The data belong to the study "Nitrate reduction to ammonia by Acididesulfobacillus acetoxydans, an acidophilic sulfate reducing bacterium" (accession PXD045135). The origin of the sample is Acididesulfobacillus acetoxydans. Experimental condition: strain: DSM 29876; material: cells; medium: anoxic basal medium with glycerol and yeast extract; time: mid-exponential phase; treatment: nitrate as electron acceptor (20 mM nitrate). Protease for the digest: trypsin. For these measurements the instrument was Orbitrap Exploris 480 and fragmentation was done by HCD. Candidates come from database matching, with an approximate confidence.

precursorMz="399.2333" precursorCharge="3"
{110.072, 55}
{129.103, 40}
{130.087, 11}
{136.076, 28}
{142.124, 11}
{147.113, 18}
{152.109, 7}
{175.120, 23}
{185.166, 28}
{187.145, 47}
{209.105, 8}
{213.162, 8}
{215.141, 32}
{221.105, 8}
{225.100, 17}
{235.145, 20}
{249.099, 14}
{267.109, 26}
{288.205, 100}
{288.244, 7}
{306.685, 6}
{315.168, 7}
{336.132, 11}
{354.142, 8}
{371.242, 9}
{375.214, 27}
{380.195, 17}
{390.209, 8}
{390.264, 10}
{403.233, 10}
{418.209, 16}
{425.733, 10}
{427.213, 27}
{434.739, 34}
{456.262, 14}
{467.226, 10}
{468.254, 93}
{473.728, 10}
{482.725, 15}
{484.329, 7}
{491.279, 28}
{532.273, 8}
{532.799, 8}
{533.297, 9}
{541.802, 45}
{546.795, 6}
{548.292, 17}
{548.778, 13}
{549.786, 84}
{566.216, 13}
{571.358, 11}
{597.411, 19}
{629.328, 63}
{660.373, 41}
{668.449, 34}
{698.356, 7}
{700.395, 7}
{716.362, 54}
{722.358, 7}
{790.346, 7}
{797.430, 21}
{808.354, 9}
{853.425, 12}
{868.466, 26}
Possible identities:
#1 LTLAHSQQGLK - 0.99
Modified residues: none; Formula: C52H90N16O16; Monoisotopic mass: 1194.6721 Da; Intensity explained: 31%; Cleavages seen: 6 of 10; Precursor neutral mass: 1194.678 Da
Identified fragments:
{110.072, 55} "imm H"
{129.103, 40} "y1-H2O"
{130.087, 11} "y1-NH3"
{136.076, 28} "unknown"
{142.124, 11} "unknown"
{147.113, 18} "y1"
{152.109, 7} "unknown"
{175.120, 23} "unknown"
{185.166, 28} "unknown"
{187.145, 47} "a2"
{209.105, 8} "unknown"
{213.162, 8} "unknown"
{215.141, 32} "b2"
{221.105, 8} "unknown"
{225.100, 17} "unknown"
{235.145, 20} "unknown"
{249.099, 14} "unknown"
{267.109, 26} "unknown"
{288.205, 100} "unknown"
{288.244, 7} "unknown"
{306.685, 6} "unknown"
{315.168, 7} "unknown"
{336.132, 11} "unknown"
{354.142, 8} "unknown"
{371.242, 9} "unknown"
{375.214, 27} "unknown"
{380.195, 17} "unknown"
{390.209, 8} "y7-H2O^2+"
{390.264, 10} "unknown"
{403.233, 10} "unknown"
{418.209, 16} "unknown"
{425.733, 10} "y8-H2O^2+"
{427.213, 27} "unknown"
{434.739, 34} "y8^2+"
{456.262, 14} "unknown"
{467.226, 10} "unknown"
{468.254, 93} "unknown"
{473.728, 10} "unknown"
{482.725, 15} "unknown"
{484.329, 7} "unknown"
{491.279, 28} "y9^2+"
{532.273, 8} "unknown"
{532.799, 8} "y10-H2O^2+"
{533.297, 9} "y10-NH3^2+"
{541.802, 45} "y10^2+"
{546.795, 6} "unknown"
{548.292, 17} "unknown"
{548.778, 13} "unknown"
{549.786, 84} "unknown"
{566.216, 13} "unknown"
{571.358, 11} "unknown"
{597.411, 19} "unknown"
{629.328, 63} "unknown"
{660.373, 41} "y6"
{668.449, 34} "unknown"
{698.356, 7} "unknown"
{700.395, 7} "unknown"
{716.362, 54} "unknown"
{722.358, 7} "unknown"
{790.346, 7} "unknown"
{797.430, 21} "y7"
{808.354, 9} "unknown"
{853.425, 12} "unknown"
{868.466, 26} "y8"
Apparently also in the isolation window: VLEHSPEDIR (3+), giving y1 175.12, b2 213.16, y2 288.21, y3 403.23, y4 532.27, y5 629.33, y6 716.36, y7 853.43